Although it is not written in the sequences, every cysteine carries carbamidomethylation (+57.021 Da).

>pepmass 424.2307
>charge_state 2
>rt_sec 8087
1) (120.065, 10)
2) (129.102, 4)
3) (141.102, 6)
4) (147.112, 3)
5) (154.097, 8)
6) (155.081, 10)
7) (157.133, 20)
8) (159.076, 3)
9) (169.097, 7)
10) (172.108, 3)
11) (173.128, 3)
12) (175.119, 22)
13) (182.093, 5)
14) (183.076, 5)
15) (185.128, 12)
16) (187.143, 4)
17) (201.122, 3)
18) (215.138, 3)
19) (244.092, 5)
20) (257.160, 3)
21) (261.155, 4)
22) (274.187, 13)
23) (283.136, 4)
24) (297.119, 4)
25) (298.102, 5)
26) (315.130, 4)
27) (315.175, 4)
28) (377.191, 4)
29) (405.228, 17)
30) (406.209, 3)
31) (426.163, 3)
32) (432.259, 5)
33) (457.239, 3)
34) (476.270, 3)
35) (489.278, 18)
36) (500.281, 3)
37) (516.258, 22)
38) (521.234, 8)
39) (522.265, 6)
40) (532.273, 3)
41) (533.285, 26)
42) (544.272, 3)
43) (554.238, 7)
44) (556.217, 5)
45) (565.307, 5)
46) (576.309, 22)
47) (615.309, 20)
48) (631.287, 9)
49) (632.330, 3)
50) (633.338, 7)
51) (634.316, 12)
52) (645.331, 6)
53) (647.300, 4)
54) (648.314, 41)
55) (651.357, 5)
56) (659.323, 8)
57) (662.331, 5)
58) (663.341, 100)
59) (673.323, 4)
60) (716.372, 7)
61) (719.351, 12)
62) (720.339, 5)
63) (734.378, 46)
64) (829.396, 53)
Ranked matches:
#1 LASSGSLGR: 90%
Mass error: -10.7 ppm
Matched intensity: 37%
Bonds covered: 6 of 8
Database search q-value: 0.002
Species: Schaalia odontolytica
Precursor neutral mass: 846.447 Da
Interpreted peaks:
ion	m/z
a2+	157.133
y1+	175.119
b2+	185.128
y4+	432.259
y5+	489.278
y6+	576.309
y7-H2O+	645.331
y7+	663.341
y8-H2O+	716.372
y8+	734.378
Likely interfering peptide: KADQMVR (2+, m/z 424.23): y2+ 274.187, y3+ 405.228, y4+ 533.285, y5+ 648.314, y6+ 719.351

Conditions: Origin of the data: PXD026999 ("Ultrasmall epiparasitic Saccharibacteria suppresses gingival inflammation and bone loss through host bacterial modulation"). Sample organism: Schaalia odontolytica. Sample details: material: cell wall; medium: brain heart infusion (BHI) broth; time: 24 h growth; extract: mutanolysin-released cell wall proteins. The proteins were cleaved with trypsin. Data acquired on Orbitrap Fusion.